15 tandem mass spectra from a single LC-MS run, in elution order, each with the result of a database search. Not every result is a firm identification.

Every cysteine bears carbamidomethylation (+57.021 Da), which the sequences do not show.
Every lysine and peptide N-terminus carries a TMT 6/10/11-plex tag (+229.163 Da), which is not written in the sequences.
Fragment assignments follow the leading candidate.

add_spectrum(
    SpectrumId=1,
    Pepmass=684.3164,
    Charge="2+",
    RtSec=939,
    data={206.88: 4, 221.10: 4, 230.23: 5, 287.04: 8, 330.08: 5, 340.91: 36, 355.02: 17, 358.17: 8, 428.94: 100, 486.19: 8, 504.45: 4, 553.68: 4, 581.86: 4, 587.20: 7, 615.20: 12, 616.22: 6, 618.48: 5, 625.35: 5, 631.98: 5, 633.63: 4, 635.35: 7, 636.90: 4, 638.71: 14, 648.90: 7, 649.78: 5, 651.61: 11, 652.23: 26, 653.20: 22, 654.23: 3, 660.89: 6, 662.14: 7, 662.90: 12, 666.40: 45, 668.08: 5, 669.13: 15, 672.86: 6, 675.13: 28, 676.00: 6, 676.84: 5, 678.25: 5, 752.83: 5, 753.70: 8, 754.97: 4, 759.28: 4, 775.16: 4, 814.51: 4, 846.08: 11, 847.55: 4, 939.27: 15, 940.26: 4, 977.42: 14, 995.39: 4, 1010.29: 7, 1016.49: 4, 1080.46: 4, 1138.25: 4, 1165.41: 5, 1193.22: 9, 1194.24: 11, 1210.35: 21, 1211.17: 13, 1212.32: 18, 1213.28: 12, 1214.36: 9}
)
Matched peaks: 939.27 y8; 1010.29 y9; 358.17 b2; 428.94 b3; 486.19 b4; 615.20 b5; 775.16 b6; 846.08 b7; 977.42 b8; 1193.22 b10; 330.08 a2; 587.20 a5; 1165.41 a10; 675.13 precursor-H2O^2; 616.22 b5 13C; 940.26 y8 13C
Top candidate: GAAGECAMSER
Est. probability: 0.99
Modifications: only the fixed ones | Calculated monoisotopic mass: 1366.6172 Da | From protein: BTB/POZ domain-containing protein KCTD3 (Kctd3, Q8BFX3) | Location: 700-710 | Order not fixed by the main ion series: G1-A2, S9-E10

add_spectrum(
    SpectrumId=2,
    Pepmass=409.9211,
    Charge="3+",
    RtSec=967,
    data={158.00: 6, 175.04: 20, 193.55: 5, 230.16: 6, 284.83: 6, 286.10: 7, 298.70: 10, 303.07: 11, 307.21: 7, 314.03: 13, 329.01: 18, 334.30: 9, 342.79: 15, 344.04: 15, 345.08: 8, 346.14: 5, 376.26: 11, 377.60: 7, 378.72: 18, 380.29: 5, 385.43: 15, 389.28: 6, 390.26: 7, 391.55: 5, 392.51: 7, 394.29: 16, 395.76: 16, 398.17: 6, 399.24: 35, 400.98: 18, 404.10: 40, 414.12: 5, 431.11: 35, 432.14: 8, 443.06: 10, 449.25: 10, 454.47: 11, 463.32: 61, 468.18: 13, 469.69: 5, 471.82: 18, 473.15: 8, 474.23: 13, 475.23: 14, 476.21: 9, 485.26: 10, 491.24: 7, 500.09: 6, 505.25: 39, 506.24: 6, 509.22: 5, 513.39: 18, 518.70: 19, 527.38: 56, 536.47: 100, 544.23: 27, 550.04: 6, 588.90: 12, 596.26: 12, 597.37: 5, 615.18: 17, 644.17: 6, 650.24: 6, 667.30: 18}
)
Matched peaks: 175.04 y1; 303.07 y2; 431.11 y3; 544.23 y4; 615.18 y5; 485.26 b2; 342.79 b4^2; 399.24 b5^2; 463.32 b6^2; 527.38 b7^2; 158.00 y1-NH3; 286.10 y2-NH3; 414.12 y3-NH3; 468.18 b2-NH3; 596.26 b3-NH3; 404.10 precursor-H2O^3; 432.14 y3 13C; 597.37 b3-NH3 13C
Top candidate: RVQALQQR
Est. probability: 0.99
Modifications: only the fixed ones | Calculated monoisotopic mass: 1226.7410 Da | Order not fixed by the main ion series: R1-V2

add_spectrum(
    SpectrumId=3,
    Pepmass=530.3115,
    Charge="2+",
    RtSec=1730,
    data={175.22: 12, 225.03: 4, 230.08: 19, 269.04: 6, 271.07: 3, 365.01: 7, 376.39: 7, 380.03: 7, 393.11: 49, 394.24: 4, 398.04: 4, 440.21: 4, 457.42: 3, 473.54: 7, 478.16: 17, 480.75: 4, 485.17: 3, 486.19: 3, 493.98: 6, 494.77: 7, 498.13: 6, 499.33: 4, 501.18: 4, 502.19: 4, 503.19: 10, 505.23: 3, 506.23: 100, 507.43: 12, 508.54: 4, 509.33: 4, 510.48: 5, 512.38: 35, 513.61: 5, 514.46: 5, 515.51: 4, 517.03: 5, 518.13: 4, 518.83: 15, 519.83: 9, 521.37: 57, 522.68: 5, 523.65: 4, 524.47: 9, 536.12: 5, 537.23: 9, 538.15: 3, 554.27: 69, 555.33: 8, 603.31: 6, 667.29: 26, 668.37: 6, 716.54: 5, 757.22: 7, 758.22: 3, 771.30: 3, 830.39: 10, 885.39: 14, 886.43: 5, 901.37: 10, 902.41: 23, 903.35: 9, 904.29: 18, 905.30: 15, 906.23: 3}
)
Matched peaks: 175.22 y1; 554.27 y5; 667.29 y6; 393.11 b1; 506.23 b2; 603.31 b3; 885.39 b6; 440.21 y4-NH3; 537.23 y5-NH3; 478.16 a2; 521.37 precursor-H2O^2; 394.24 b1 13C; 538.15 y5-NH3 13C; 555.33 y5 13C; 668.37 y6 13C; 886.43 b6 13C
Top candidate: YIPPGQR
Est. probability: 0.95
Modifications: only the fixed ones | Calculated monoisotopic mass: 1058.6076 Da | Order not fixed by the main ion series: P4-Q6

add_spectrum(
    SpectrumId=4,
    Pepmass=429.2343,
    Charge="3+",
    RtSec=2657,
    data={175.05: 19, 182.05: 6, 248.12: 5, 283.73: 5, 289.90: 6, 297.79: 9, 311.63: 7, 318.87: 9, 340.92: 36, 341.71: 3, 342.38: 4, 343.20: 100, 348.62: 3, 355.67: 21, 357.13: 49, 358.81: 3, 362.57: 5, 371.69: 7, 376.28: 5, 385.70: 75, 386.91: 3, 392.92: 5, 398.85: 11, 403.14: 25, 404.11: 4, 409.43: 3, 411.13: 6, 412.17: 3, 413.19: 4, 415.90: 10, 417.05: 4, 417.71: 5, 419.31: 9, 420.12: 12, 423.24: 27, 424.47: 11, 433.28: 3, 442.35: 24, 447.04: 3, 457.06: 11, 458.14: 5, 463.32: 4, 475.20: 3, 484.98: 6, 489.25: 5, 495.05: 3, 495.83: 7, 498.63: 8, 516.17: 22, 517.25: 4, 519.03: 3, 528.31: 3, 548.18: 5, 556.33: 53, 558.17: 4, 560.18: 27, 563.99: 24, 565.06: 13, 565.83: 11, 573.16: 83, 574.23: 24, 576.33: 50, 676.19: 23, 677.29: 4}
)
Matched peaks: 175.05 y1; 289.90 y2; 403.14 y3; 516.17 y4; 573.16 y5; 355.67 y6^2; 576.33 b3; 357.13 b4^2; 385.70 b5^2; 442.35 b6^2; 556.33 b8^2; 423.24 precursor-H2O^3; 404.11 y3 13C; 517.25 y4 13C; 574.23 y5 13C
Top candidate: VSCHGLLDR
Est. probability: 0.99
Modifications: only the fixed ones | Calculated monoisotopic mass: 1284.6811 Da | Order not fixed by the main ion series: V1-C3

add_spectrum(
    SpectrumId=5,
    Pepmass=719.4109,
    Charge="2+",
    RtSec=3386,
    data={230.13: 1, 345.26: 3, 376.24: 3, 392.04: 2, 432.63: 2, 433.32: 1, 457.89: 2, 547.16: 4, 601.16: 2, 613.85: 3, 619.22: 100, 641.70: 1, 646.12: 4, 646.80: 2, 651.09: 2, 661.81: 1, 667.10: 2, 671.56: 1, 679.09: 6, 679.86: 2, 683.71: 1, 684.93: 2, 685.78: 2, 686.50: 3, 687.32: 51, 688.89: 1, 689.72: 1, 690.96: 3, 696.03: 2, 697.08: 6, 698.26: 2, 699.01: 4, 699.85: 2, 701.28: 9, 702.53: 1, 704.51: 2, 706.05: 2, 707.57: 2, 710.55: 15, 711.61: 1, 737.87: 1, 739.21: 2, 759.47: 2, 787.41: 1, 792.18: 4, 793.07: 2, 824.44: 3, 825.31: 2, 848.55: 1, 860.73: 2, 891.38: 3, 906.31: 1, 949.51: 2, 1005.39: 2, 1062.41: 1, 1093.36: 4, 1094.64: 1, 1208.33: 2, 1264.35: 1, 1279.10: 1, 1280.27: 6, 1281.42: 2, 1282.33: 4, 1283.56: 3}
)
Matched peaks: 376.24 y1; 547.16 y3; 646.12 y4; 759.47 y5; 1093.36 y9; 345.26 b1; 679.09 b5; 792.18 b6; 891.38 b7; 710.55 precursor-H2O^2; 793.07 b6 13C
Top candidate: DGGGYIVNGK
Est. probability: 0.90
Modifications: only the fixed ones | Calculated monoisotopic mass: 1436.8029 Da | From protein: Acyl-CoA dehydrogenase family member 11 (Acad11, Q80XL6) | Location: 525-534 | Order not fixed by the main ion series: G2-Y5, N8-G9

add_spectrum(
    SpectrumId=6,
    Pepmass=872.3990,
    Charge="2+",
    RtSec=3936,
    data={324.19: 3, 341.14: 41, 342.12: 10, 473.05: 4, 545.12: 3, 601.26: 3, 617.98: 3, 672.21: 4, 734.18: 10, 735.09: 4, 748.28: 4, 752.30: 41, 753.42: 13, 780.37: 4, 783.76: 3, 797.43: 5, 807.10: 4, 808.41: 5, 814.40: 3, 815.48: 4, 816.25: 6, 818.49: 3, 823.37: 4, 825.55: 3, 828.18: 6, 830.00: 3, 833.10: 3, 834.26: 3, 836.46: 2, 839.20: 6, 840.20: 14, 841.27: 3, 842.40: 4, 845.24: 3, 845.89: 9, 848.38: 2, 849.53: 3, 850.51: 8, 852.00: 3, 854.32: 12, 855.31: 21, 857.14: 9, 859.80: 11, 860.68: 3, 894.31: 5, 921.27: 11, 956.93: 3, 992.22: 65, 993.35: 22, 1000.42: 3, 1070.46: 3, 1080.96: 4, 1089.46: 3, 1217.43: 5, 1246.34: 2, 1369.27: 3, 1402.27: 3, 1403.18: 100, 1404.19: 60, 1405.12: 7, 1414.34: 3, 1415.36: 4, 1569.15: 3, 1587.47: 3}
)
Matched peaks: 341.14 y3; 752.30 y7; 823.37 y8; 894.31 y9; 921.27 b6; 992.22 b7; 1089.46 b8; 1217.43 b9; 1403.18 b11; 324.19 y3-NH3; 734.18 y7-H2O; 833.10 b5-NH3; 735.09 y7-H2O 13C; 753.42 y7 13C; 993.35 b7 13C; 1404.19 b11 13C
Top candidate: DMMNEAAPQDAPPQ
Est. probability: 0.90
Modifications: only the fixed ones | Calculated monoisotopic mass: 1742.7807 Da | Order not fixed by the main ion series: D1-E5, D10-A11, P12-Q14

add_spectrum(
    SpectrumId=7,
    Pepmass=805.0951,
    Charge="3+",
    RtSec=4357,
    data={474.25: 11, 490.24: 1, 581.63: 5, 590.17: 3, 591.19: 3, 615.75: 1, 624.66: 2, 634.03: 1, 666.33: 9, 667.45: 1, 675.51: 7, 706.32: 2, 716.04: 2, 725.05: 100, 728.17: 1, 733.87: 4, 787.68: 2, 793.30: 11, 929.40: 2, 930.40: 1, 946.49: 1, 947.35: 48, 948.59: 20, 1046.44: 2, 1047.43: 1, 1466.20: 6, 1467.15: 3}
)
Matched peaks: 490.24 y2; 947.35 y6; 474.25 y6^2; 1046.44 y7; 590.17 b11^2; 733.87 b14^2; 675.51 b13-H2O^2; 725.05 b14-H2O^2; 1047.43 y7 13C
Top candidate: GTGASATTTTTSTVPCVTNK
Est. probability: 0.60

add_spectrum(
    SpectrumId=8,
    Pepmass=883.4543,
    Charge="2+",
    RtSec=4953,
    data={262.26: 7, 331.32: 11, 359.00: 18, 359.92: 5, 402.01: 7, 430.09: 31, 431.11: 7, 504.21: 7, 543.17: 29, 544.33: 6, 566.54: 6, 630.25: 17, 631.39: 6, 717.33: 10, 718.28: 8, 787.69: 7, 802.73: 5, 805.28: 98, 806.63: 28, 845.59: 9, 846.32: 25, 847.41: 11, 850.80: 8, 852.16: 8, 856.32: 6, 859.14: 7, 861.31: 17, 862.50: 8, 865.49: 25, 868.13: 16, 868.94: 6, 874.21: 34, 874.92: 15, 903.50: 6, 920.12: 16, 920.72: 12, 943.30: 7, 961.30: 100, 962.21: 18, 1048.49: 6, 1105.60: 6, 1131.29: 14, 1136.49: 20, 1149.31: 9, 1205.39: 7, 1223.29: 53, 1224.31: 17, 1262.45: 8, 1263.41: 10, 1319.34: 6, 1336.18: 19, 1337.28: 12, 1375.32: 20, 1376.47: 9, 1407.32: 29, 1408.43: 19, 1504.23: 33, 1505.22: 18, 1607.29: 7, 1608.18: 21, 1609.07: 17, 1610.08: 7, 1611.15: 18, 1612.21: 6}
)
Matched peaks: 504.21 y4; 805.28 y7; 920.12 y8; 1136.49 y10; 1223.29 y11; 1407.32 y13; 359.00 b1; 430.09 b2; 543.17 b3; 630.25 b4; 717.33 b5; 846.32 b6; 961.30 b7; 1048.49 b8; 1149.31 b9; 1262.45 b10; 1375.32 b11; 1205.39 y11-H2O; 1319.34 y12-NH3; 943.30 b7-H2O; 1131.29 b9-H2O; 402.01 a2; 874.21 precursor-H2O^2; 359.92 b1 13C; 431.11 b2 13C; 544.33 b3 13C; 631.39 b4 13C; 847.41 b6 13C; 962.21 b7 13C; 1224.31 y11 13C; 1376.47 b11 13C; 1408.43 y13 13C
Top candidate: EALSSEDSTLLESR
Est. probability: 0.99
Modifications: only the fixed ones | Calculated monoisotopic mass: 1764.8944 Da | From protein: 1-phosphatidylinositol 3-phosphate 5-kinase (Pikfyve, Q9Z1T6) | Location: 920-933 | Order not fixed by the main ion series: E12-R14

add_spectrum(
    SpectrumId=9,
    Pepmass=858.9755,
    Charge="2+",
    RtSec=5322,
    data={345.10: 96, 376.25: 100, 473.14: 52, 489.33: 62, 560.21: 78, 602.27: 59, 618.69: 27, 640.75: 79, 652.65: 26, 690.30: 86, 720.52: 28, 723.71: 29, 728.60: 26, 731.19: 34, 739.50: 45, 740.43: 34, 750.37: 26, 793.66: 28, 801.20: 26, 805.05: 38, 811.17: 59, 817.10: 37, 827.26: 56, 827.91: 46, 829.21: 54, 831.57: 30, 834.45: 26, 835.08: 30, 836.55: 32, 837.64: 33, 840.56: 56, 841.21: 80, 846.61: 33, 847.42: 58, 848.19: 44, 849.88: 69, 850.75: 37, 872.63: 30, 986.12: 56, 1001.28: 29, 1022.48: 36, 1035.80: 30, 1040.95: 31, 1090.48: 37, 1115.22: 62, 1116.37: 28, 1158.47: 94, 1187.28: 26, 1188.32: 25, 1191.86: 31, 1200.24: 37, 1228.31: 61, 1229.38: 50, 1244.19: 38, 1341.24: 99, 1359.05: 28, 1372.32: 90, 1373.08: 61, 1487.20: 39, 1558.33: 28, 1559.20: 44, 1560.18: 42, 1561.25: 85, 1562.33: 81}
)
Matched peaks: 376.25 y1; 489.33 y2; 602.27 y3; 731.19 y4; 1090.48 y7; 1187.28 y8; 1372.32 y11; 345.10 b1; 473.14 b3; 986.12 b8; 1115.22 b9; 1228.31 b10; 849.88 precursor-H2O^2; 1116.37 b9 13C; 1229.38 b10 13C
Top candidate: DAGGPTEEELLK
Est. probability: 0.99
Modifications: only the fixed ones | Calculated monoisotopic mass: 1715.9347 Da | From protein: BTB/POZ domain-containing protein KCTD3 (Kctd3, Q8BFX3) | Location: 584-595 | Order not fixed by the main ion series: A2-G3, T6-E8

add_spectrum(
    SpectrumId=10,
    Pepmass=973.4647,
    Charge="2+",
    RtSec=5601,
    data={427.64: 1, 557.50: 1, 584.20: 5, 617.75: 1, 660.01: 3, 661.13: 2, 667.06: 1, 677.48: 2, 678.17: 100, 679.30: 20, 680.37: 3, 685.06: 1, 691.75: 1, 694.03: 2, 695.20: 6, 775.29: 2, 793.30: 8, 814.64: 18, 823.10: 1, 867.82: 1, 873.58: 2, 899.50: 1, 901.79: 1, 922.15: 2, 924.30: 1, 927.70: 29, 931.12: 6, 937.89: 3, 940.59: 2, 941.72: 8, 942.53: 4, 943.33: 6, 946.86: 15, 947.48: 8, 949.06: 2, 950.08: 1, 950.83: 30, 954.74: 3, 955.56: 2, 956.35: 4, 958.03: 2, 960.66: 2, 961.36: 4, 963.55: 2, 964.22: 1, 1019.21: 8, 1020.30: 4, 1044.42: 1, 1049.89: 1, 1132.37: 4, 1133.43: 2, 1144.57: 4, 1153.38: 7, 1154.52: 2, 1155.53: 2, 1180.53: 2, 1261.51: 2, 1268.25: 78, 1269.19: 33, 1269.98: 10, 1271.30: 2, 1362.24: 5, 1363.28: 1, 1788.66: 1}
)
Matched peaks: 678.17 y6; 793.30 y7; 1019.21 y9; 1132.37 y10; 1261.51 y11; 584.20 b4; 927.70 b7; 1153.38 b9; 1268.25 b10; 679.30 y6 13C; 1020.30 y9 13C; 1133.43 y10 13C; 1154.52 b9 13C; 1269.19 b10 13C
Top candidate: GPAETELPEDPSMMGR
Est. probability: 0.90
Modifications: only the fixed ones | Calculated monoisotopic mass: 1944.9124 Da | From protein: Potassium voltage-gated channel subfamily KQT member 2 (Kcnq2, Q9Z351) | Location: 616-631 | Order not fixed by the main ion series: G1-E4, P8-E9, P11-R16

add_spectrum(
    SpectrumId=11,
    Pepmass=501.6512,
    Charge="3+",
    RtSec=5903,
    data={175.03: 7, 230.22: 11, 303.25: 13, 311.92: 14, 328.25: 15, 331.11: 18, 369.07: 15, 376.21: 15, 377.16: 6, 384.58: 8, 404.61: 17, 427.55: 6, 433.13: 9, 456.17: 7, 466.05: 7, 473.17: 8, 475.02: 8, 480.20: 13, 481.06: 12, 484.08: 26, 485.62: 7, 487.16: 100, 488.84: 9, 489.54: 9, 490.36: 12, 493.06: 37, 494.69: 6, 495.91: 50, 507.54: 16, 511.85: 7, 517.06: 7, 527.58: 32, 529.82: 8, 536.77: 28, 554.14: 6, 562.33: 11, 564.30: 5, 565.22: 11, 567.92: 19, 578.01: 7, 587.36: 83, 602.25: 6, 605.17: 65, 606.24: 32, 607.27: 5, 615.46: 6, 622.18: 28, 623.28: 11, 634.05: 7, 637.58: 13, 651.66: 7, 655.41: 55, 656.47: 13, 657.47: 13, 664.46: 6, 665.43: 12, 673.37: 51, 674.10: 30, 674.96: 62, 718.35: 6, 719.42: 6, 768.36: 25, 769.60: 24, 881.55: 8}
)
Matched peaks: 175.03 y1; 369.07 y3; 622.18 y5; 311.92 y5^2; 488.84 y8^2; 587.36 y10^2; 331.11 b1; 655.41 b4; 768.36 b5; 384.58 b5^2; 881.55 b6; 567.92 b8^2; 718.35 y6-NH3; 495.91 precursor-H2O^3; 623.28 y5 13C; 656.47 b4 13C
Top candidate: TPVQLLPRPPR
Est. probability: 0.98
Modifications: only the fixed ones | Calculated monoisotopic mass: 1501.9296 Da | From protein: Pleckstrin homology domain-containing family G member 5 (Plekhg5, Q66T02) | Location: 922-932 | Order not fixed by the main ion series: P2-V3, P7-R8

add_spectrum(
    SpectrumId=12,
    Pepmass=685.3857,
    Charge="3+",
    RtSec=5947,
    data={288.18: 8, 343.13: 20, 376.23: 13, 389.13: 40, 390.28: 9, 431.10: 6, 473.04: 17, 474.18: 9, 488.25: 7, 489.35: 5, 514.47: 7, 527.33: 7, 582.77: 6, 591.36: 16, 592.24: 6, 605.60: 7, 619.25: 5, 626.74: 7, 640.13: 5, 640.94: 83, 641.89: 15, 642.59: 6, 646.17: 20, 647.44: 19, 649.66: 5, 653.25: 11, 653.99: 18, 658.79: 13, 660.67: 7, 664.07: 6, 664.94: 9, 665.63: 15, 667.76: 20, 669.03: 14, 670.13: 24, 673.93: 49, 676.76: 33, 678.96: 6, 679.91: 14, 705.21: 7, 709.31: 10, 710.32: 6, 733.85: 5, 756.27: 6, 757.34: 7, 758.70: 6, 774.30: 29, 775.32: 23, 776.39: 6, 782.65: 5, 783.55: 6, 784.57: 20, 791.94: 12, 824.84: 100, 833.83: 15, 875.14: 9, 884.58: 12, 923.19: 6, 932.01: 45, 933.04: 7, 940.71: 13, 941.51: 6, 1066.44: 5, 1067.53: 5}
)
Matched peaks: 288.18 y2; 389.13 y3; 488.25 y4; 646.17 y6; 774.30 y7; 343.13 b1; 709.31 b5; 527.33 b8^2; 591.36 b9^2; 640.94 b10^2; 833.83 b14^2; 940.71 b16^2; 756.27 y7-H2O; 757.34 y7-NH3; 875.14 b15-H2O^2; 932.01 b16-H2O^2 or b16-NH3^2; 390.28 y3 13C
Top candidate: LPPTATQDQVQGTVTIR
Est. probability: 0.90
Modifications: only the fixed ones | Calculated monoisotopic mass: 2053.1371 Da | Order not fixed by the main ion series: P2-A5, T6-D8, G12-T13

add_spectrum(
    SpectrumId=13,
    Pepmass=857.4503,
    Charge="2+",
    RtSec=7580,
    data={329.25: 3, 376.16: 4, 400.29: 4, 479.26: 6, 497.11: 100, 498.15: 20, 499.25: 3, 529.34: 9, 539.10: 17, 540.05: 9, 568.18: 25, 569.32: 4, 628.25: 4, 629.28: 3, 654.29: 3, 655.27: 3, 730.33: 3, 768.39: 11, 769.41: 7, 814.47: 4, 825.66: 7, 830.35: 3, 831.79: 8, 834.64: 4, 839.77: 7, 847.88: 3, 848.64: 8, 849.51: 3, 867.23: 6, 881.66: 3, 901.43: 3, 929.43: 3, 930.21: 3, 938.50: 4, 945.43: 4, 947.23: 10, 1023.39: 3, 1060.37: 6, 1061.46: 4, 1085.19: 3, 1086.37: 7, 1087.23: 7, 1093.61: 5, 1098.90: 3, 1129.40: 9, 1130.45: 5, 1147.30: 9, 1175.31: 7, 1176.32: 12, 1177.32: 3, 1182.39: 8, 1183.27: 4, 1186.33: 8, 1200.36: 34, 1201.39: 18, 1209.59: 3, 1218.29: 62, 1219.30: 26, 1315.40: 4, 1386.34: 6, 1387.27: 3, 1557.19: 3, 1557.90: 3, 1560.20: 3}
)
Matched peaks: 376.16 y1; 539.10 y2; 654.29 y3; 1086.37 y6; 329.25 b1; 400.29 b2; 529.34 b3; 628.25 b4; 814.47 b5; 945.43 b6; 1060.37 b7; 1175.31 b8; 1147.30 a8; 1061.46 b7 13C
Top candidate: VAEVWMDDYK
Est. probability: 0.90
Modifications: only the fixed ones | Calculated monoisotopic mass: 1712.8849 Da | Order not fixed by the main ion series: none

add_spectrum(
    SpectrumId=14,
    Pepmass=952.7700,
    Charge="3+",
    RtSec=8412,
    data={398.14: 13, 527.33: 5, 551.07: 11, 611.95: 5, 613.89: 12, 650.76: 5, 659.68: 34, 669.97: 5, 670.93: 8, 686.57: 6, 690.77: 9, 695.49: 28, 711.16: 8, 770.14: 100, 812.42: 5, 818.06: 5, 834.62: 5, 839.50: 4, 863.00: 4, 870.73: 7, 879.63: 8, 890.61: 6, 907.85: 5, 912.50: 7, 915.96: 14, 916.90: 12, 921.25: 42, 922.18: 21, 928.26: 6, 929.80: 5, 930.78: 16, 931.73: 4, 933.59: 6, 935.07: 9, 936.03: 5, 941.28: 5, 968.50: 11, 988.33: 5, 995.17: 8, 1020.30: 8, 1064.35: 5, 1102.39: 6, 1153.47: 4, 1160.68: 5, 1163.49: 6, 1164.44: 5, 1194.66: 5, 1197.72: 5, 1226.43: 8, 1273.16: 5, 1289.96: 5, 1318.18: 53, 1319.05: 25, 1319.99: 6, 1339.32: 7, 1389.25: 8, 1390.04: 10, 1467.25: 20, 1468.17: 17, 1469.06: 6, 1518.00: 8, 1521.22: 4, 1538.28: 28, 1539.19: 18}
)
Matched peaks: 551.07 y4; 711.16 y5; 921.25 y7; 1318.18 y11; 659.68 y11^2; 1389.25 y12; 695.49 y12^2; 527.33 b3; 1226.43 b8; 613.89 b8^2; 770.14 b11^2; 968.50 b15^2; 1153.47 b18^2; 1064.35 b17-H2O^2; 922.18 y7 13C; 1319.05 y11 13C
Top candidate: SPLYDNCFLQAPDGQPLCTCDR
Est. probability: 0.90
Modifications: only the fixed ones | Calculated monoisotopic mass: 2855.2880 Da | From protein: Exonuclease 3'-5' domain-containing protein 2 (Exd2, Q8VEG4) | Location: 381-402 | Order not fixed by the main ion series: S1-L3, Y4-F8, L9-Q10, P12-Q15, P16-L17, T19-R22

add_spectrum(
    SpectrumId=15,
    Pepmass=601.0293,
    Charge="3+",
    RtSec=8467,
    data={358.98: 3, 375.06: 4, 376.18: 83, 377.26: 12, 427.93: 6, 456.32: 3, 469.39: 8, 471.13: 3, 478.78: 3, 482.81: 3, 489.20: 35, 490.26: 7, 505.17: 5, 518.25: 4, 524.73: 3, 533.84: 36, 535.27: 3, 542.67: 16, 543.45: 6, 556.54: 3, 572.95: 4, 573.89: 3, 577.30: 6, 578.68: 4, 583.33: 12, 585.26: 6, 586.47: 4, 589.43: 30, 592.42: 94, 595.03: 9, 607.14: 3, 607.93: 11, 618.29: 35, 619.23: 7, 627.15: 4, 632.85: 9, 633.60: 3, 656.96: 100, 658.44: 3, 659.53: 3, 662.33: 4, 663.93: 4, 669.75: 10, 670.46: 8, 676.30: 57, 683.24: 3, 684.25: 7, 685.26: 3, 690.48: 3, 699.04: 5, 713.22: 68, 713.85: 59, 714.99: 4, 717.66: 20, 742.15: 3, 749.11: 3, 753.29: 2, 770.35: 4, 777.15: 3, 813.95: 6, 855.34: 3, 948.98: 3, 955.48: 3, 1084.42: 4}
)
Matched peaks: 376.18 y1; 489.20 y2; 618.29 y3; 717.66 y4; 524.73 y7^2; 456.32 b2; 753.29 b5; 955.48 b7; 1084.42 b8; 542.67 b8^2; 592.42 b9^2; 656.96 b10^2; 713.22 b11^2; 535.27 b3-H2O; 533.84 b8-H2O^2; 583.33 b9-H2O^2; 595.03 precursor-H2O^3; 377.26 y1 13C; 490.26 y2 13C; 619.23 y3 13C
Top candidate: LLPEATTEVEIK
Est. probability: 0.99
Modifications: only the fixed ones | Calculated monoisotopic mass: 1800.0650 Da | Order not fixed by the main ion series: L1-L2, P3-A5

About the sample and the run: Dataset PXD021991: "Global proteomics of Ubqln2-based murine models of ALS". Species listed for the study: Homo sapiens and Mus musculus. Urea lysis, reduction/alkylation, methanol-chloroform precipitation, LysC/trypsin digestion, TMT10-plex labelling, basic-pH reversed-phase fractionation (12 fractions), nanoLC C18 with SPS-MS3 on an Orbitrap Fusion. Digestion enzyme: trypsin. Fragment ions were generated by CID. MS2 resolution: low (0.5 m/z tolerance).